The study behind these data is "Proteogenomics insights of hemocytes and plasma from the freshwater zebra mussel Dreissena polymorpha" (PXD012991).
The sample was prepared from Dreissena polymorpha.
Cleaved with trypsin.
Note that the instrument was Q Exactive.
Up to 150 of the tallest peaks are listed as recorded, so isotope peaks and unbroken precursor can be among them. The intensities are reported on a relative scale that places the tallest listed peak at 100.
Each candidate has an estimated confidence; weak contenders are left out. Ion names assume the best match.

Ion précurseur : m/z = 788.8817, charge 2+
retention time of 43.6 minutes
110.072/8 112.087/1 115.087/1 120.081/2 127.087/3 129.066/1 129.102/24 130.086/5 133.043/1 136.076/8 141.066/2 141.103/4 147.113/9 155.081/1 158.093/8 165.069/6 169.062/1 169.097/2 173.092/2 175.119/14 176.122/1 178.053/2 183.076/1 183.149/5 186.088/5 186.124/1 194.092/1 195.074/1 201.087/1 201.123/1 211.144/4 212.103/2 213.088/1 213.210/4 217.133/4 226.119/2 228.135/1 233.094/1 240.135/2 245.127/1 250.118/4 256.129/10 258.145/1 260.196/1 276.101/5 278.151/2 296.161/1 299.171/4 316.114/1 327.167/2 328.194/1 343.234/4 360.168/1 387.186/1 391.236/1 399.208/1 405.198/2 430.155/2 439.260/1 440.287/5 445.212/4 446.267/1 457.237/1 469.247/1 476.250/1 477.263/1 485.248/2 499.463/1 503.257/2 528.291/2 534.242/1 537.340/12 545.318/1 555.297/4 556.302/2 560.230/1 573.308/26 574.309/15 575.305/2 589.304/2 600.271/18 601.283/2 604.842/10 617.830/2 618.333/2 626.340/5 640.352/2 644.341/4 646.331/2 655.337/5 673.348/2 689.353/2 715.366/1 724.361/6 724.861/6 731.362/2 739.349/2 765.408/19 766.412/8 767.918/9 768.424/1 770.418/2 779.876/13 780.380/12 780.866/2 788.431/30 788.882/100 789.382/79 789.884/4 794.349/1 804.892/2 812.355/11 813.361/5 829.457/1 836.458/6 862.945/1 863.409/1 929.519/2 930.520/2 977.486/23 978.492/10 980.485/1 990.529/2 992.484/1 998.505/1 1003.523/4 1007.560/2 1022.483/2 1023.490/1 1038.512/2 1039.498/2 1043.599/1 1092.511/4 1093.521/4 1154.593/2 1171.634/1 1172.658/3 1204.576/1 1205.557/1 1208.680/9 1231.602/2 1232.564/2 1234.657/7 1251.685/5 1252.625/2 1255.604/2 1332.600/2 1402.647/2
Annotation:
175.119  y(1) +R
618.333  y(5)
765.408  y(6) +F
977.486  y(8) +PD
1092.511  y(9) +D
724.361  y(12)(2+) +AQR
201.087  b(2) +EA
485.248  b(4) +QR
600.271  b(5) +D
812.355  b(7) +PD
560.230  b(9)(2+) +FC[Carbamidomethyl]
1402.647  b(12) +IVA
158.093  y(1)-NH3
328.194  y(3)-NH3
863.409  y(7)-NH3
1231.602  y(10)-NH3
183.076  b(2)-H2O
794.349  b(7)-H2O
173.092  a(2)
779.876  precursor-H2O(2+)
788.882  precursor(2+)
112.087  imm. R-NH3
120.081  imm. F
133.043  imm. C(cam)
176.122  y(1) iso1
724.861  y(12)(2+) iso1
766.412  y(6) iso1
780.380  precursor-H2O(2+) iso1
789.382  precursor(2+) iso1
789.884  precursor(2+) iso2
813.361  b(7) iso1
978.492  y(8) iso1
1093.521  y(9) iso1
Call: EAQRDPDFC[Carbamidomethyl]IVAR
Match probability: 0.99
PTMs: carbamidomethylation on C9 | Calculated monoisotopic mass: 1575.7464 Da | Share of listed intensity explained: 48% | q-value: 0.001 | Source protein: phosphoenolpyruvate mutase (DPMN_014775, A0A9D4N7Y8) | Location: 190-202 | Organism: Dreissena polymorpha | Observed mass: 1575.749 Da | Stretches of unproven order: Q3-R4, P6-D7, I10-A12
Likely co-fragmented peptide: M[Oxidation]QKEITALAPPTMK (2+), giving y(1) 147.113, b(2) 276.101, y(5) 573.308, y(6) 644.341, y(9) 929.519, y(11) 1171.634